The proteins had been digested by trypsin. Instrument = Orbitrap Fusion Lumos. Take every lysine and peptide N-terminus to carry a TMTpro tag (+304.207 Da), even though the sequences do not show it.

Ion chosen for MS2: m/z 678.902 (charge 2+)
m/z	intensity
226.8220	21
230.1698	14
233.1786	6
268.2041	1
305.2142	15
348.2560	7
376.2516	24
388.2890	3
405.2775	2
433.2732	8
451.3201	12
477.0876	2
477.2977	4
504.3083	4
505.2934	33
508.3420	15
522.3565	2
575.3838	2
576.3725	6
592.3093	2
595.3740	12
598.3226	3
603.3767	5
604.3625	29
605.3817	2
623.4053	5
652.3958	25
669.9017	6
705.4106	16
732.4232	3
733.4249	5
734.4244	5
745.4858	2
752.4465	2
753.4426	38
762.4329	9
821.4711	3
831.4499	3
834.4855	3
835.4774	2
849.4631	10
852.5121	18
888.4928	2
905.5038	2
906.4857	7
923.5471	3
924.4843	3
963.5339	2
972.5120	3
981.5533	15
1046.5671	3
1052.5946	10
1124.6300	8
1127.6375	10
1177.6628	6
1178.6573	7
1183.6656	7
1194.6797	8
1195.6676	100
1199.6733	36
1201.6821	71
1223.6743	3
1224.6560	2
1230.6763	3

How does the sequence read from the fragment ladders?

Precursor record: m/z 678.902 | charge 2+ | neutral mass 1355.789 Da.

y series, C-terminal residue first, counted from water plus a proton (19.018):
y1 451.3201: +432.3023 = K(+304.21)
y2 508.3420: +57.0219 = G
y3 595.3740: +87.0320 = S
y4 652.3958: +57.0218 = G
y5 753.4426: +101.0468 = T
y6 852.5121: +99.0695 = V
y7 981.5533: +129.0412 = E
From the last y ion to the intact peptide (MH+): 375.24 = A with the terminal +304.21

b ions in order from the N-terminus, measured from a proton (1.007):
b1 376.2516: +375.2443 = A with the terminal +304.21
b2 505.2934: +129.0418 = E
b3 604.3625: +99.0691 = V
b4 705.4106: +101.0481 = T
b5 762.4329: +57.0223 = G
b6 849.4631: +87.0302 = S
b7 906.4857: +57.0226 = G
(MH+ - H2O) less the final b ion: 432.30 = K(+304.21)

For the matched peptide, AEVTGSGK, the calculated mass is 1355.791 Da.

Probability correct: 0.99
Marked peaks: y5 at 753.4426; b2 at 505.2934; b3 at 604.3625; y4 at 652.3958; b1 at 376.2516; y6 at 852.5121; b4 at 705.4106; y7 at 981.5533; tag ion at 305.2142; y2 at 508.3420; y3 at 595.3740; y1 at 451.3201; b6 at 849.4631; b5 at 762.4329; a1 at 348.2560; b7 at 906.4857; a3 at 576.3725; prec-H2O++ at 669.9017; a2 at 477.2977; a6 at 821.4711; b6-H2O at 831.4499; y6-NH3 at 835.4774
Apparently also in the isolation window: QAVETAK [z=2] - b2 at 504.3083; y2 at 522.3565; b3 at 603.3767; y3 at 623.4053; b4 at 732.4232; y4 at 752.4465